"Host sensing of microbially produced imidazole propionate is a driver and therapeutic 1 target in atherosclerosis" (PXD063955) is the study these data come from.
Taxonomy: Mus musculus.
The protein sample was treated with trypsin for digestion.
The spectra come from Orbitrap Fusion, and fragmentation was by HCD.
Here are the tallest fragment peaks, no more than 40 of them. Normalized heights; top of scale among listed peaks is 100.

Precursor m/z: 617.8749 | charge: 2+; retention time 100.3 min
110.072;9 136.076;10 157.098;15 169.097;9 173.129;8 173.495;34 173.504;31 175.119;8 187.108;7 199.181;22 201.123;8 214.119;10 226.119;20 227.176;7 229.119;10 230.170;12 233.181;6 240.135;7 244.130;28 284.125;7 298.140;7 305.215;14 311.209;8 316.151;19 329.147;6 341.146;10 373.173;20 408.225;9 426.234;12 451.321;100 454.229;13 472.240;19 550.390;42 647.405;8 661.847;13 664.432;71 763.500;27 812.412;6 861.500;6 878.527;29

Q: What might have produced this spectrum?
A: VGSLDVNVK[TMTpro] (probable)

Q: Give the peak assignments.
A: b2 = 157.098; internal-SL-CO = 173.129; internal-SL = 201.123; internal-VN = 214.119; b3-H2O = 226.119; internal-LD = 229.119; b3 = 244.130; internal-SLD-H2O = 298.140; cleaved tag = 305.215; internal-SLD = 316.151; internal-DVN = 329.147; internal-GSLD = 373.173; y1 = 451.321; b5-H2O = 454.229; b5 = 472.240; y2 = 550.390; y3-NH3 = 647.405; y3 = 664.432; y4 = 763.500; y5-NH3 = 861.500; y5 = 878.527

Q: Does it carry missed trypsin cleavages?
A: The peptide contains none.

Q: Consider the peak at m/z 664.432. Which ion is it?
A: m/z 664.432 corresponds to y3, i.e. the last 3 residues (NVK), charge 1+.

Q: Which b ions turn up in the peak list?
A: b2, b3 and b5.